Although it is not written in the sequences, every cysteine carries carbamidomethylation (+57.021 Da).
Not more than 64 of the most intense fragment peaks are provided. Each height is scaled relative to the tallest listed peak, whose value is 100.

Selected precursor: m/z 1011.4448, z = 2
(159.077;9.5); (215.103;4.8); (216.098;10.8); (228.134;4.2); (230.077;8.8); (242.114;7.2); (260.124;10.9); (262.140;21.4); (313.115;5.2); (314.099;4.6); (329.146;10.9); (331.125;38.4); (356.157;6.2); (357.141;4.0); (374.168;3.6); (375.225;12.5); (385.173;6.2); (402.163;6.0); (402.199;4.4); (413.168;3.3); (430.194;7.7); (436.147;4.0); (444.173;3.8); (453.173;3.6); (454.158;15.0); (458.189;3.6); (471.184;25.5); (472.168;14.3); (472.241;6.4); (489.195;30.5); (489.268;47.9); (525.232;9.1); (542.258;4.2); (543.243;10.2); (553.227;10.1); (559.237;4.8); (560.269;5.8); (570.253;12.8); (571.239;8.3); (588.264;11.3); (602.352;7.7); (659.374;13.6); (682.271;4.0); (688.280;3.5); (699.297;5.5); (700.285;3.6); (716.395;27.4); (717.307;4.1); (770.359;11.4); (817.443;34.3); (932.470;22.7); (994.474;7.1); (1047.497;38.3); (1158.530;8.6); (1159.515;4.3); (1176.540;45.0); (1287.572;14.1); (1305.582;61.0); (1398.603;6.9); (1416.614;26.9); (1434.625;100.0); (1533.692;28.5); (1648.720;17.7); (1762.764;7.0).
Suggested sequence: SATNDVEEEDDTGGINLDK, 0.99
Intensity explained: 87%
Cleavages seen: 16 of 18
Neutral mass: 2020.875 Da
Assigned peaks: 262.140 [y2]; 375.225 [y3]; 489.268 [y4]; 602.352 [y5]; 659.374 [y6]; 716.395 [y7]; 817.443 [y8]; 932.470 [y9]; 1047.497 [y10]; 1176.540 [y11]; 1305.582 [y12]; 1434.625 [y13]; 1533.692 [y14]; 1648.720 [y15]; 1762.764 [y16]; 159.077 [b2]; 260.124 [b3]; 374.168 [b4]; 489.195 [b5]; 588.264 [b6]; 717.307 [b7]; 472.241 [y4-NH3]; 1158.530 [y11-H2O]; 1159.515 [y11-NH3]; 1287.572 [y12-H2O]; 1416.614 [y13-H2O]; 242.114 [b3-H2O]; 356.157 [b4-H2O]; 357.141 [b4-NH3]; 471.184 [b5-H2O]; 472.168 [b5-NH3]; 570.253 [b6-H2O]; 571.239 [b6-NH3]; 699.297 [b7-H2O]; 700.285 [b7-NH3]; 560.269 [a6]; 215.103 [internal DV]; 216.098 [internal TN]; 228.134 [internal IN]; 230.077 [internal ND]; 313.115 [internal TND-H2O]; 329.146 [internal NDV]; 331.125 [internal TND]; 402.163 [internal ATND]; 430.194 [internal TNDV]; 458.189 [internal NDVE]

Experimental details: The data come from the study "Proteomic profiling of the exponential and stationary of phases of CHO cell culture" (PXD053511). organism=Cricetulus griseus. Sample conditions: strain: CHO-K1GS (non-antibody producing); material: cell pellet; medium: CD FortiCHO with 4 mM L-glutamine; treatment: cycloheximide before harvest; dose: 100 µg/ml for 5 min; time: 96 h (exponential phase). The proteins were cleaved with trypsin. Precursors were fragmented using HCD; instrument: Orbitrap Eclipse.